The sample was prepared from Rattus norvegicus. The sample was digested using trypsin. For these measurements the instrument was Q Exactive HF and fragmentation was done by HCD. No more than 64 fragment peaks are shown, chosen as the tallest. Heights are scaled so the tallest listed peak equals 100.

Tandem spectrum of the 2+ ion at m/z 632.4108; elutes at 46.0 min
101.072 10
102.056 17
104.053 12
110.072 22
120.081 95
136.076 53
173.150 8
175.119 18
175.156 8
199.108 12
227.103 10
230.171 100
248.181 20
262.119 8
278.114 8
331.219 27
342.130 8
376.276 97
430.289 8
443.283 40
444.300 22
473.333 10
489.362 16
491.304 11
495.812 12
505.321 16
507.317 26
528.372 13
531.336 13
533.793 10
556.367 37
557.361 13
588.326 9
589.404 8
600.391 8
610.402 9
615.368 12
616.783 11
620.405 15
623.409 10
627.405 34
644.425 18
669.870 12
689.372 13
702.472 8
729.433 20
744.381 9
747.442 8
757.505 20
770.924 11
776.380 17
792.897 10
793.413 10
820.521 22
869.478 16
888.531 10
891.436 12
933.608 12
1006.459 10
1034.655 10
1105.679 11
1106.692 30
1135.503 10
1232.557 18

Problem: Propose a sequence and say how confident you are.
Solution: (tmt)-TISLIMK(tmt) (0.99)

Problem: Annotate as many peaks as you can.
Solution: y1 = 376.28, y2 = 507.32, y3 = 620.41, y5 = 820.52, y6 = 933.61, b1 = 331.22, b2 = 444.30, b3 = 531.34, b4 = 644.43, b5 = 757.51, b6 = 888.53, precursor-H2O 2+ = 623.41, imm(M) = 104.05, intact tag = 230.17

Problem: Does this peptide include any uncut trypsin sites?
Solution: It has none.

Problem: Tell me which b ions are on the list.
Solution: b1, b2, b3, b4, b5 and b6.

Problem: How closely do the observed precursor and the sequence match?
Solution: The mass error is +2.6 ppm, as the calculated m/z is 632.4092.